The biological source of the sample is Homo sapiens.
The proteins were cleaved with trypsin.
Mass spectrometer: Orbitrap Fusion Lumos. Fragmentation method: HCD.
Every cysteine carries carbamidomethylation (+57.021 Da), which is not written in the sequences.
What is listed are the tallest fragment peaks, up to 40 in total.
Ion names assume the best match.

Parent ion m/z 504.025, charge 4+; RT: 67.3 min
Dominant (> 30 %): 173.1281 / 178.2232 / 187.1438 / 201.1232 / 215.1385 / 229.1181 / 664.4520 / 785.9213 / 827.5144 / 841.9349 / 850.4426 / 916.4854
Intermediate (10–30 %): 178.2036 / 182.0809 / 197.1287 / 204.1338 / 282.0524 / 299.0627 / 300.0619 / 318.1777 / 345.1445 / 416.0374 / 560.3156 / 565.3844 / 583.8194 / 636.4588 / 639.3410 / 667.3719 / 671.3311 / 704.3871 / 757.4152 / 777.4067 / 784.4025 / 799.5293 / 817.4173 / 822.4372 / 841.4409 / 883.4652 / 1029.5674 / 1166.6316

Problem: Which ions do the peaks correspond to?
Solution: y(2) +GK 204.1338 | y(3) +N 318.1777 | y(4) +K[GG] 560.3156 | y(6) +EQ 817.4173 | y(7) +V 916.4854 | y(8) +I 1029.5674 | y(9) +H 1166.6316 | y(9)^2 583.8194 | y(11)^2 +LQ 704.3871 | y(12)^2 +Y 785.9213 | y(13)^2 +E 850.4426 | b(2) +IT 215.1385 | y(10)-NH3^2 639.3410 | y(12)-NH3^2 777.4067 | y(13)-H2O^2 841.4409 | y(13)-NH3^2 841.9349 | b(2)-H2O 197.1287 | a(2) 187.1438 | int TV-CO 173.1281 | int TV 201.1232 | int VE 229.1181

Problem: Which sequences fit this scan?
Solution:
1) ITVEYLQHIVEQK[GG]NGK (prob. 0.99)

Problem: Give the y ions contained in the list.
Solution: y2, y3, y4, y6, y7, y8, y9, y11, y12 and y13.

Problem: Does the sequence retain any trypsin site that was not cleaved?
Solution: No.

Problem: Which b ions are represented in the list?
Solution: b2.